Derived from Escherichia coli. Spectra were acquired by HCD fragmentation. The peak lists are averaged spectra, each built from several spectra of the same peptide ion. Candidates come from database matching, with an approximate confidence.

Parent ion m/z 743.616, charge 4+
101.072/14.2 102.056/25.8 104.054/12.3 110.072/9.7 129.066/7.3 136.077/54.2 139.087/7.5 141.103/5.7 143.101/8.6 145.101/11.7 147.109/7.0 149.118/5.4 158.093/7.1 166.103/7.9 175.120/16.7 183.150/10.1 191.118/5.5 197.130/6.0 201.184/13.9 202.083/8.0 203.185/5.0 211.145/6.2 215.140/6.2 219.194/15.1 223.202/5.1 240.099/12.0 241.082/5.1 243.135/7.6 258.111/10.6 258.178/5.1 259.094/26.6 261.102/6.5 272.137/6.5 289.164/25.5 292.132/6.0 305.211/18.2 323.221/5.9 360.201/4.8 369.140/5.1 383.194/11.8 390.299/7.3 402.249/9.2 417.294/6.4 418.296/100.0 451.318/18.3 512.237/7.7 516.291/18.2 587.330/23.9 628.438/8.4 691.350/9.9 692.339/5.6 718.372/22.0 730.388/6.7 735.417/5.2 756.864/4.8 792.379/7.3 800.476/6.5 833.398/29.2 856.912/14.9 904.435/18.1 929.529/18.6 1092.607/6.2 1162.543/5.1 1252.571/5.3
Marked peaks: {"175.120": "y1", "289.164": "y3", "402.249": "y4", "516.291": "y5", "587.330": "y6", "718.372": "y7", "833.398": "y8", "904.435": "y9", "1252.571": "y12", "418.296": "b1", "628.438": "b3", "929.529": "b6", "158.093": "y1-NH3", "272.137": "y3-NH3", "183.150": "int(PL-CO)", "202.083": "int(SN)", "211.145": "int(PL)", "215.140": "int(LE-CO)", "240.099": "int(QE-H2O)", "243.135": "int(LE)", "258.111": "int(QE)", "292.132": "int(YQ)", "383.194": "int(PLGD)", "512.237": "int(PLGDE)", "101.072": "immonium Q", "102.056": "immonium E", "104.054": "immonium M", "136.077": "immonium Y", "305.211": "intact tag"}
Rank 1: [iTRAQ8plex]-LPLGDEYQEQLESNFADMANIGGR
Posterior probability: 99%
Calculated monoisotopic mass: 2970.4336 Da
Share of listed intensity explained: 65%
Backbone bonds with an ion: 12 of 23
Organism: Escherichia coli
Order taken from the database: P2-L3, G4-E6, Y7-E12, S13-F15